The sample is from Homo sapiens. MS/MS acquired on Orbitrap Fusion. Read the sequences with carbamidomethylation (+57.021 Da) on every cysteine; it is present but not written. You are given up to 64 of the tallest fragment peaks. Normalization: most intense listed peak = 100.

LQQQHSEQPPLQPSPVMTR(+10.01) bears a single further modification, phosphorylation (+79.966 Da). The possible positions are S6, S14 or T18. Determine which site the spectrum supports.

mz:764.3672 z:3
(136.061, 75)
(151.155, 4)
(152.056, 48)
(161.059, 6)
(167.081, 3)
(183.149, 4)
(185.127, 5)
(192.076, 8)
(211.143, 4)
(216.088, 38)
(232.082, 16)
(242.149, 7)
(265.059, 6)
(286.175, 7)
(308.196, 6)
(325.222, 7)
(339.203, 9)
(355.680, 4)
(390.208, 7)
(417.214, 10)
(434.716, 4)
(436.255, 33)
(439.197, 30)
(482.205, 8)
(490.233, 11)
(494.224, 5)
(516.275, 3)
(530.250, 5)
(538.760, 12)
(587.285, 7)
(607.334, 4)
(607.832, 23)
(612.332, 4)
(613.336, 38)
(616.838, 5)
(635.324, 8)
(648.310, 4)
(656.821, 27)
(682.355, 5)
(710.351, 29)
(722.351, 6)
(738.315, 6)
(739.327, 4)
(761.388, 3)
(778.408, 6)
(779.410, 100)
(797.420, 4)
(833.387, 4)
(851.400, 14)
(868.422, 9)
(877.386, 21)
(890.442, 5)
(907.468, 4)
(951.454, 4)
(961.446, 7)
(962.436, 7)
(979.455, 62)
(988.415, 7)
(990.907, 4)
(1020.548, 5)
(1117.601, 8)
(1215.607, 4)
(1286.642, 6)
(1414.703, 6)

Position of the modification: S14. Written out: LQQQHSEQPPLQPS(+79.97)PVMTR(+10.01). y2 at 286.175 and y5 at 613.336 will fit S14 but will not fit T18. Take y7++ at 439.197, y11++ at 656.821 and b8 at 979.455: this evidence fits S14 and not S6.

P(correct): 99%
Peaks accounted for: y1 = 185.127, y2 = 286.175, y3 = 417.214, y5 = 613.336, y7 = 877.386, y7++ = 439.197, y11++ = 656.821, y16++ = 961.446, b2 = 242.149, b5 = 635.324, b6 = 722.351, b7 = 851.400, b8 = 979.455, b8++ = 490.233, b9++ = 538.760, b10++ = 587.285, b11 = 1286.642, b12 = 1414.703, y6-H3PO4 = 682.355, y7-H3PO4 = 779.410, y7-H3PO4++ = 390.208, y8-H3PO4 = 907.468, y8-NH3 = 988.415, y8-H2O++ = 494.224, y9-H3PO4 = 1020.548, y10-H3PO4 = 1117.601, y11-H3PO4++ = 607.832, y11-NH3++ = 648.310, b7-H2O = 833.387, b8-NH3 = 962.436, b9-NH3++ = 530.250, a5 = 607.334, a8 = 951.454, int. PL-CO = 183.149, int. PL = 211.143, int. PS(+79.97) = 265.059, int. PPL = 308.196, int. PLQ = 339.203, int. QPPL = 436.255, int. QHSE = 482.205